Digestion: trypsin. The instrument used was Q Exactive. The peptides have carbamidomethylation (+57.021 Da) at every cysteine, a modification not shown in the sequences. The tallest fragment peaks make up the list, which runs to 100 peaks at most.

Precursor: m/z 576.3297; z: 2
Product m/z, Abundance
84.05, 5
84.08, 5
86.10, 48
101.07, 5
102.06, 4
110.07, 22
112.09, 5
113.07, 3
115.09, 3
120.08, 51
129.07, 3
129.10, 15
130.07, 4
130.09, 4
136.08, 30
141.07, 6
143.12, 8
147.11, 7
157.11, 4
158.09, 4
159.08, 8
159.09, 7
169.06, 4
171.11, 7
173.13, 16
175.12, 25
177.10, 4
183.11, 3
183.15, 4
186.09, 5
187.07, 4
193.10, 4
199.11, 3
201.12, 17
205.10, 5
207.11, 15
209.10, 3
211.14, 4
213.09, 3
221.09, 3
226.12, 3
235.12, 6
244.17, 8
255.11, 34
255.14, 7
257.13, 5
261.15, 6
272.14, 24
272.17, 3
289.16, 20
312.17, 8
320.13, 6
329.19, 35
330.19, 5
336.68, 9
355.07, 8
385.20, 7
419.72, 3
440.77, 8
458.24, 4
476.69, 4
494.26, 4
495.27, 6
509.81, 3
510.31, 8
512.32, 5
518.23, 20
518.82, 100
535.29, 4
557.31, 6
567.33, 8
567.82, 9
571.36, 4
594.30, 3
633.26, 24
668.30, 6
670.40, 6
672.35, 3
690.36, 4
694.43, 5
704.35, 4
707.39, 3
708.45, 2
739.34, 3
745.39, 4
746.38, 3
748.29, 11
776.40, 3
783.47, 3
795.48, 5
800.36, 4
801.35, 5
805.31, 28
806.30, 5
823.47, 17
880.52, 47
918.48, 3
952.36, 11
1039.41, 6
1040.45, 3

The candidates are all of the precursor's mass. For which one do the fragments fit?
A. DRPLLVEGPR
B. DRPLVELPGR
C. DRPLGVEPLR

A, which is DRPLLVEGPR.

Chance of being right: 0.99
Peaks accounted for: 175.12 = y1 +R, 272.17 = y2 +P, 329.19 = y3 +G, 458.24 = y4 +E, 557.31 = y5 +V, 783.47 = y7 +LL, 880.52 = y8 +P, 440.77 = y8++, 518.82 = y9++ +R, 272.14 = b2 +DR, 694.43 = b6, 823.47 = b7 +E, 157.11 = y1-H2O, 158.09 = y1-NH3, 255.14 = y2-NH3, 312.17 = y3-NH3, 509.81 = y9-H2O++, 510.31 = y9-NH3++, 255.11 = b2-NH3, 795.48 = a7, 567.33 = p-H2O++, 567.82 = p-NH3++, 159.08 = int. EG-CO, 169.06 = int. EG-H2O, 183.15 = int. PL-CO, 187.07 = int. EG, 211.14 = int. PL, 84.05 = imm E-H2O, 86.10 = imm L/I, 102.06 = imm E, 112.09 = imm R-NH3